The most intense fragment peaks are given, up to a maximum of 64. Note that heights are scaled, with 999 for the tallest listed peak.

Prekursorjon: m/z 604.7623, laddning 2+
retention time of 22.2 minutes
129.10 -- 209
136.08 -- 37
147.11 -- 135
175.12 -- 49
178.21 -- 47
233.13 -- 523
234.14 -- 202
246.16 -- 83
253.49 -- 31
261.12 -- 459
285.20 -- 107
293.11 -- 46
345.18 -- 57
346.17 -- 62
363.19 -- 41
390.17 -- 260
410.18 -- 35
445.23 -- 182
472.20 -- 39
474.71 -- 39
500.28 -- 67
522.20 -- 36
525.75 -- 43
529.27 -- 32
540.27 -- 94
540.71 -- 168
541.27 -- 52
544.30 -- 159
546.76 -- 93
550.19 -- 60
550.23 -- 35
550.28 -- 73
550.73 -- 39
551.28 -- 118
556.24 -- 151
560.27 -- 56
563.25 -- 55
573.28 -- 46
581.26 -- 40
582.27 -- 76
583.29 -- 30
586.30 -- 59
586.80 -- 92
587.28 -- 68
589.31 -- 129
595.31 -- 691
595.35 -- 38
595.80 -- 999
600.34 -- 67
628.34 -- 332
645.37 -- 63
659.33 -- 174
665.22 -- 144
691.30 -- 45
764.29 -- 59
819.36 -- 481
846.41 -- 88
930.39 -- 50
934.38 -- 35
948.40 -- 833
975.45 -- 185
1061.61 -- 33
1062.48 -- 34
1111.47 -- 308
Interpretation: PYEC(cam)KHC(cam)SK
Probability correct: 0.99
Mods: carbamidomethylation on C4 and carbamidomethylation on C7; Mass error: -1.1 ppm; Explained intensity: 44%; Precursor neutral mass: 1207.510 Da
Marked peaks:
948.40	y(7)
233.13	a(2)
819.36	y(6)
261.12	b(2)
1111.47	y(8)
390.17	b(3)
129.10	y(1)-H2O
234.14	y(2)
659.33	y(5)
556.24	y(8)^2
147.11	y(1)
550.19	b(4)
930.39	y(7)-H2O
293.11	int(YE)
474.71	y(7)^2
136.08	Y immonium
522.20	a(4)
410.18	y(6)^2

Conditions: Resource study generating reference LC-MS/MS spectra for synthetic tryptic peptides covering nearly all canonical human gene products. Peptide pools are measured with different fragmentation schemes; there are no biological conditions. Conditions of this sample: run type: standard. Fragmentation was done with HCD. Material: synthetic peptides.